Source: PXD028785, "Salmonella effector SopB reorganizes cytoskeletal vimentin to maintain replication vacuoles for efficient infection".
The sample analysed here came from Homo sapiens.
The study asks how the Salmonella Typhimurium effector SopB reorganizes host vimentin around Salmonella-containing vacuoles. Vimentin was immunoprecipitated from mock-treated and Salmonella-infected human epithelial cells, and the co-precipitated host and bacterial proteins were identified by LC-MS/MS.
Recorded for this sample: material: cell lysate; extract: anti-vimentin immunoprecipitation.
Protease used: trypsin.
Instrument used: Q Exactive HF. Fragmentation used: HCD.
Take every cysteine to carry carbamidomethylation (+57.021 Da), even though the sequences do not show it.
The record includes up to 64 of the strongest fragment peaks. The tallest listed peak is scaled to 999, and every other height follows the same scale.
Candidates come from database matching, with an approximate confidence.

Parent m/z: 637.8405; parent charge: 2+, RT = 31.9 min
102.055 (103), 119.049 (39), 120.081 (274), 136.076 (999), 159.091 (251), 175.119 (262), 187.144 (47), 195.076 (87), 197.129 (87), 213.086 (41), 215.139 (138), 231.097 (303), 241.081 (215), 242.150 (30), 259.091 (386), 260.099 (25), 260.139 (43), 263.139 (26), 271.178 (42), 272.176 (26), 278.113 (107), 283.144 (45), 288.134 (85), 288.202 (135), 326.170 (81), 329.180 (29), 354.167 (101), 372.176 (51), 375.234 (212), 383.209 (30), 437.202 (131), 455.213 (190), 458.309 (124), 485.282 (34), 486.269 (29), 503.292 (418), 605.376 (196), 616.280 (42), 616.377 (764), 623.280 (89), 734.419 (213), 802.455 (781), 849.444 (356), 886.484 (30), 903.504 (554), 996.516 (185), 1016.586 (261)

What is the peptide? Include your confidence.
EELTWLQSLR - very high

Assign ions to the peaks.
- y1, 175.119
- y2, 288.202
- y3, 375.234
- y4, 503.292
- y5, 616.377
- y6, 802.455
- y7, 903.504
- y8, 1016.586
- b2, 259.091
- b3, 372.176
- y2-NH3, 271.178
- y4-H2O, 485.282
- y4-NH3, 486.269
- y7-NH3, 886.484
- b2-H2O, 241.081
- b3-H2O, 354.167
- b4-H2O, 455.213
- a1, 102.055
- a2, 231.097
- int. LT-CO, 187.144
- int. LT-H2O, 197.129
- int. LT, 215.139
- int. LQ, 242.150
- int. TW-CO, 260.139
- int. TW, 288.134
- int. LQS, 329.180
- W immonium, 159.091
Another precursor seems to contribute: GGYFDEFGIIR [z=2] - b3 278.113, y4 458.309, y5 605.376, y6 734.419, y7 849.444, y8 996.516